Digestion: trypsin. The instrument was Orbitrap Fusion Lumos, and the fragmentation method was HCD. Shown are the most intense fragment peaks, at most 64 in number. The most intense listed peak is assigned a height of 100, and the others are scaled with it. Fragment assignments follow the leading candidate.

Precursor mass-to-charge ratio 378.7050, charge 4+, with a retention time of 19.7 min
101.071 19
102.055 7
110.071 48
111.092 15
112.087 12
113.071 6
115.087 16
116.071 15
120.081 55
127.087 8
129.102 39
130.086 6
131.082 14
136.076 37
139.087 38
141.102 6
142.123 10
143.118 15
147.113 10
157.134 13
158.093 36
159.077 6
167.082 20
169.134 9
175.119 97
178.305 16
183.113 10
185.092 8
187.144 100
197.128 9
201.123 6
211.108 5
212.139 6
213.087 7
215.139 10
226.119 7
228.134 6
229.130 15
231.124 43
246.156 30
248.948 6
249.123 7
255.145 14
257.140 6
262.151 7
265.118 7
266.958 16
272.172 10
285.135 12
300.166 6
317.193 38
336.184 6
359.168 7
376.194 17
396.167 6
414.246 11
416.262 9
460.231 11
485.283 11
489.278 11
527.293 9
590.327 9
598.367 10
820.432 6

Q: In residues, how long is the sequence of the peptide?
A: 13 amino acid residues.

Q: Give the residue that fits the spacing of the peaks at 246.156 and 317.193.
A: Observed 71.037, residue mass 71.037, matched to alanine (A).

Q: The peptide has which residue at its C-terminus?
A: R = arginine.

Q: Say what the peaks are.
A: 175.119 = y1 +R, 246.156 = y2 +A, 317.193 = y3 +A, 416.262 = y4 +V, 820.432 = y7 +FEQ, 215.139 = b2 +TL, 158.093 = y1-NH3, 229.130 = y2-NH3, 300.166 = y3-NH3, 527.293 = y5-NH3, 197.128 = b2-H2O, 187.144 = a2, 185.092 = PD-CO internal, 213.087 = PD internal, 228.134 = QV internal, 257.140 = HF-CO internal, 285.135 = HF internal, 101.071 = imm(Q), 102.055 = imm(E), 110.071 = imm(H), 112.087 = imm(R-NH3), 120.081 = imm(F)

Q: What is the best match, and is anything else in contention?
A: TLPDKHFEQVAAR
Estimated confidence: firm

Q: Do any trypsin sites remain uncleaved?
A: Cleavage was missed after K5, for a total of 1.

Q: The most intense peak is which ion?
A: The m/z 187.144 peak is a2, meaning the first 2 residues (TL), charge 1+, minus CO.